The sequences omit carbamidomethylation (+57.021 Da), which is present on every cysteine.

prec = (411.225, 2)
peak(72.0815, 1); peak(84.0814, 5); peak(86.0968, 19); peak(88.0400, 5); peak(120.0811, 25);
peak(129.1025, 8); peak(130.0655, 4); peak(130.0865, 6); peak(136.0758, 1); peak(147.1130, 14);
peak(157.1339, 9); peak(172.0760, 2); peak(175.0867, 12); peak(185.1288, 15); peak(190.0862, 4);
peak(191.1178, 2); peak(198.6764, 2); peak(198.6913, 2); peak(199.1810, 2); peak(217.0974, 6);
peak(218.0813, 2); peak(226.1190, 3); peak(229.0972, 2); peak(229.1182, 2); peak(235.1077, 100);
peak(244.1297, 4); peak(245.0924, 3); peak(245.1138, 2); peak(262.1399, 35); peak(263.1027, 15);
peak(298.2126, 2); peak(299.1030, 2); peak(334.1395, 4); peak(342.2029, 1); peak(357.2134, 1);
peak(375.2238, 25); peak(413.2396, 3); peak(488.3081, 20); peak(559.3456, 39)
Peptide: DFALLDK
Confidence in the match: almost certain
Cleavages seen: 5 of 6 | Measured neutral mass: 820.435 Da
Ions assigned: y1 +K 147.1130, y2 +D 262.1399, y3 +L 375.2238, y4 +L 488.3081, y5 +A 559.3456, b2 +DF 263.1027, b3 +A 334.1395, y1-H2O 129.1025, y1-NH3 130.0865, y2-H2O 244.1297, y2-NH3 245.1138, y3-H2O 357.2134, b2-H2O 245.0924, a1 88.0400, a2 235.1077, internal AL-CO 157.1339, internal AL 185.1288, internal LD 229.1182, internal ALL 298.2126, internal LLD 342.2029, internal ALLD 413.2396, immonium K-NH3 84.0814, immonium L/I 86.0968, immonium F 120.0811

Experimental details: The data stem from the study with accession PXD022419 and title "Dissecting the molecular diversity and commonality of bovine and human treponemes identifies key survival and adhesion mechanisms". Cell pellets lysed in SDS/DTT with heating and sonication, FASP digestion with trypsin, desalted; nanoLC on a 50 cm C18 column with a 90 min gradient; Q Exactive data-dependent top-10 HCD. Sample details: organism: Treponema phagedenis; material: cell pellet. Protease: trypsin. The instrument in this experiment was Q Exactive.